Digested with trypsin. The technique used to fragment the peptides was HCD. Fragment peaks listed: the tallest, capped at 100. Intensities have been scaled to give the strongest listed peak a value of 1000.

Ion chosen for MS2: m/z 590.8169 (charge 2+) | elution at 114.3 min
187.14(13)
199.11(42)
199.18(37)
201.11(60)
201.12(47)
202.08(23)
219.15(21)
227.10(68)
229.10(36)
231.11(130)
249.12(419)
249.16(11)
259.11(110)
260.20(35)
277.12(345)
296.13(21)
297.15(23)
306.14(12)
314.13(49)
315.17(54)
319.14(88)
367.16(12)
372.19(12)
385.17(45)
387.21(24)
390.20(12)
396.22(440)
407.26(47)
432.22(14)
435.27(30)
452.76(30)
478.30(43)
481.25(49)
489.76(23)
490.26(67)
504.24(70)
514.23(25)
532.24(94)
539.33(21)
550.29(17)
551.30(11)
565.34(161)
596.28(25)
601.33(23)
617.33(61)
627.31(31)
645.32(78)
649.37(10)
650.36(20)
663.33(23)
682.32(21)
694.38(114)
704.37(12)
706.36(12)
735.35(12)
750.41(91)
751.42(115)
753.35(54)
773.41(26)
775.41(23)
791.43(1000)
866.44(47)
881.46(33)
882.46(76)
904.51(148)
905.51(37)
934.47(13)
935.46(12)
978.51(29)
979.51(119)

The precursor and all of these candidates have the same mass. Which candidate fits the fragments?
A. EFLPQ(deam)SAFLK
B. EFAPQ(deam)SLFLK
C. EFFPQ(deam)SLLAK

Select A (EFLPQ(deam)SAFLK). Looking at matched b and y ions, we get 11 for A, 5 for B and 3 for C.

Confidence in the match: very high, 99%
Labelled peaks: 199.11 internal-PQ(deam)-CO, 227.10 internal-PQ(deam), 249.12 a2, 259.11 b2-H2O, 260.20 y2, 277.12 b2, 296.13 internal-PQ(deam)S-H2O, 306.14 internal-SAF, 314.13 internal-PQ(deam)S, 372.19 b3-H2O, 385.17 internal-PQ(deam)SA, 387.21 y7-H2O^2+, 390.20 b3, 396.22 y7^2+, 407.26 y3, 452.76 y8^2+, 478.30 y4, 532.24 internal-PQ(deam)SAF, 565.34 y5, 645.32 internal-PQ(deam)SAFL, 694.38 y6, 773.41 y7-H2O, 791.43 y7, 904.51 y8
Likely also present: NSLLASYIHY (2+), giving 202.08 b2, 315.17 b3, 319.14 y2, 432.22 y3, 682.32 y5, 753.35 y6, 866.44 y7